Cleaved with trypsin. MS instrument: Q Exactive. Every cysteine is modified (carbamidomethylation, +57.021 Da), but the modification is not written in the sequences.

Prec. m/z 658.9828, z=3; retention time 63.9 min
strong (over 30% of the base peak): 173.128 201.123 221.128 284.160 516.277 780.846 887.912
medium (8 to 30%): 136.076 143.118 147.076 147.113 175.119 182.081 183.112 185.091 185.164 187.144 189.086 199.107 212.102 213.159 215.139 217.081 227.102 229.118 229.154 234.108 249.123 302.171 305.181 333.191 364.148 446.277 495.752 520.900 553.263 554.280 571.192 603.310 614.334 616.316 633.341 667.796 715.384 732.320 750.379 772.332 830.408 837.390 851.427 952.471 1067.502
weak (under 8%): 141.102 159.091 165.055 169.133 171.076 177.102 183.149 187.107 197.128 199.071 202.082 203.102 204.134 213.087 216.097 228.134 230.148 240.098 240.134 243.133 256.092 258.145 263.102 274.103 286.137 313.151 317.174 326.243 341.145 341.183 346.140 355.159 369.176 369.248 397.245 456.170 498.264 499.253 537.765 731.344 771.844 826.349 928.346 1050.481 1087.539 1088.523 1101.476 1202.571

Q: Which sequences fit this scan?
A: TVTLPENDDELDSTNRR [0.99]

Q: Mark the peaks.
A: y1 +R = 175.12 | y5 = 633.34 | y5²⁺ = 317.17 | y8²⁺ +ELD = 495.75 | y9²⁺ +D = 553.26 | y11²⁺ +ND = 667.80 | y12²⁺ +E = 732.32 | y13²⁺ +P = 780.85 | y14²⁺ +L = 837.39 | y15²⁺ +T = 887.91 | b2 +TV = 201.12 | b3 +T = 302.17 | y5-NH3 = 616.32 | y6-NH3 = 731.34 | y13-H2O²⁺ = 771.84 | y13-NH3²⁺ = 772.33 | b2-H2O = 183.11 | b3-H2O = 284.16 | b4-H2O = 397.25 | a2 = 173.13 | internal PEN = 341.15 | internal PEND = 456.17
Likely also present: IDGTVDTPPCLK/2 at m/z 658.33, with y1 = 147.11 | b2 = 229.12 | b3 = 286.14 | y5 = 614.33 | y6 = 715.38 | y7 = 830.41 | y10 = 1087.54 | y11 = 1202.57